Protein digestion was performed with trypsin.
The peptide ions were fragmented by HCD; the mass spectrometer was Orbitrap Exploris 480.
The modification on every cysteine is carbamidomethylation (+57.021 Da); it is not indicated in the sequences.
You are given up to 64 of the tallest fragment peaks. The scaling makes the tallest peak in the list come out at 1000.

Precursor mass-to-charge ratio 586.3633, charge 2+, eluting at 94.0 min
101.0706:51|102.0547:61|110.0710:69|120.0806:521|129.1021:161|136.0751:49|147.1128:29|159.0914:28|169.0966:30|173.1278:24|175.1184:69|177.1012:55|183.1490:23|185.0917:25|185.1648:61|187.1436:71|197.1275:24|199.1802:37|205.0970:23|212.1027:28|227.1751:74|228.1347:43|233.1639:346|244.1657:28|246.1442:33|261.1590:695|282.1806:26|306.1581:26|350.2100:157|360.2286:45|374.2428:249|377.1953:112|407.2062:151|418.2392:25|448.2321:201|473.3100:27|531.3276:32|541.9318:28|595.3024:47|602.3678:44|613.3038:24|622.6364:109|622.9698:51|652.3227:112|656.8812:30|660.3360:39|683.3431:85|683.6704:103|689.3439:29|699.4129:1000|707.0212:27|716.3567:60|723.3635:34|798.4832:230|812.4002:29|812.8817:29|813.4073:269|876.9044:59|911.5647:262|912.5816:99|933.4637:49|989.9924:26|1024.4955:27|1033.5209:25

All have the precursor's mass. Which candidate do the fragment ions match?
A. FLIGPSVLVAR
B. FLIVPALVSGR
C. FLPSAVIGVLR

Option: B; peptide: FLIVPALVSGR.

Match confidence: 99%
Interpreted peaks: 120.0806 = imm. F, 169.0966 = int(PA), 175.1184 = y(1), 197.1275 = int(VP), 199.1802 = int(LI-CO), 227.1751 = int(LI), 233.1639 = a(2), 261.1590 = b(2), 282.1806 = int(PAL), 350.2100 = y(7)++, 374.2428 = b(3), 418.2392 = y(4), 473.3100 = b(4), 531.3276 = y(5), 699.4129 = y(7), 798.4832 = y(8), 911.5647 = y(9)